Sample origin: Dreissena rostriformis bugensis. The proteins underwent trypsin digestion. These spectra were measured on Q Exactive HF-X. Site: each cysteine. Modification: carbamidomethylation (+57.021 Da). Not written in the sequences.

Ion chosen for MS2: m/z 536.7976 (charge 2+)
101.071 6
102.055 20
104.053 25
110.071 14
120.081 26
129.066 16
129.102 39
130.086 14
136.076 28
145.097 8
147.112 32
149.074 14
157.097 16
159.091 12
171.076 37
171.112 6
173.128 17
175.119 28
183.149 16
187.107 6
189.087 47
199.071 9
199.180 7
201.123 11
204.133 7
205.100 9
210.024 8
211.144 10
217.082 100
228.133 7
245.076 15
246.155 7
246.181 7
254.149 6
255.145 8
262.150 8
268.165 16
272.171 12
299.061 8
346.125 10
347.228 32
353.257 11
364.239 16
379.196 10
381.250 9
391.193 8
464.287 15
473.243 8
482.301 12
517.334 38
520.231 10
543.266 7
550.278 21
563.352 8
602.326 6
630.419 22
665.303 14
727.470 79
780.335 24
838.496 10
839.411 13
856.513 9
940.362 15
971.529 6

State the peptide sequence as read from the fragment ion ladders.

A neutral mass of 1071.581 Da follows from the precursor at m/z 536.7976 with charge 2+.

The y ladder begins at 19.018 (water plus a proton) and is read from the C-terminus:
y1 147.112: +128.094 = K
y2 246.181: +99.069 = V
y3 347.228: +101.047 = T
y5 517.334: +170.106 = a gap, perhaps A + V, or G + L/I
y6 630.419: +113.085 = L/I
y7 727.470: +97.051 = P
y8 856.513: +129.043 = E
From: last y ion; to: whole peptide (MH+); difference: 216.07 = a gap, perhaps D + T, or E + S

Series: b; read from: N-terminus; start: a proton (1.007):
b2 217.082: +216.075 = a gap, perhaps D + T, or E + S
b3 346.125: +129.043 = E

That gives {216.075}EPL{170.106}TVK; these steps do not settle the rest. Any L could be I.

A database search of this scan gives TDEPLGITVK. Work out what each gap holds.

TD weighs 216.075, for the gap of 216.075.
GI weighs 170.106, for the gap of 170.106.
The peptide's calculated mass is 1071.581 Da.

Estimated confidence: 99%
Marked peaks:
mz,ion
147.11,y1
246.18,y2
347.23,y3
517.33,y5
630.42,y6
727.47,y7
364.24,y7++
856.51,y8
217.08,b2
346.13,b3
129.10,y1-H2O
130.09,y1-NH3
838.50,y8-H2O
199.07,b2-H2O
189.09,a2
268.17,PLG internal
381.25,PLGI internal
102.06,Imm-E
Apparently also in the isolation window: MCDDMFPR (2+), giving y1 175.12, y2 272.17, y4 550.28, y5 665.30, y6 780.34, y7 940.36